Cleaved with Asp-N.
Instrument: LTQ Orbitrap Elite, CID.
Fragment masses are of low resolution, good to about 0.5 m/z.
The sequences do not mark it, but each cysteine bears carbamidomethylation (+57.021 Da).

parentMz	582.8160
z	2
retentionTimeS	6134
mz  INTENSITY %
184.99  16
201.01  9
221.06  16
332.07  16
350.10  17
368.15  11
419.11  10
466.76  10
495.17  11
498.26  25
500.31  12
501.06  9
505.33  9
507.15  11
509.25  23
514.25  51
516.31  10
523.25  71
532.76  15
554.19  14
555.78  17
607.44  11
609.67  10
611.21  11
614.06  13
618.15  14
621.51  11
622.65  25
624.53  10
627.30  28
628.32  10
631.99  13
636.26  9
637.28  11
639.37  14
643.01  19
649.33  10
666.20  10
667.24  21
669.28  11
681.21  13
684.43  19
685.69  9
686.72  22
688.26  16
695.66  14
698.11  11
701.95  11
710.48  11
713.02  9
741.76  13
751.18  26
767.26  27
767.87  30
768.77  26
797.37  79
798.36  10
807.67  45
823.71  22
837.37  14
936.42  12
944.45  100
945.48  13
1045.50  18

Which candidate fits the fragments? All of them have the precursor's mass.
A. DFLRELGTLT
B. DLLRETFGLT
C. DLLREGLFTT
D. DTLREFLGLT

DLLREGLFTT, candidate C.

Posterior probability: 0.99
Ions assigned: 201.01 a2, 221.06 y2, 350.10 y3-H2O, 368.15 y3, 498.26 b4, 514.25 b9-H2O++, 523.25 b9++, 627.30 b5, 628.32 b5 M+1, 667.24 y6, 684.43 b6, 797.37 b7, 798.36 b7 M+1, 936.42 y8, 944.45 b8, 945.48 b8 M+1, 1045.50 b9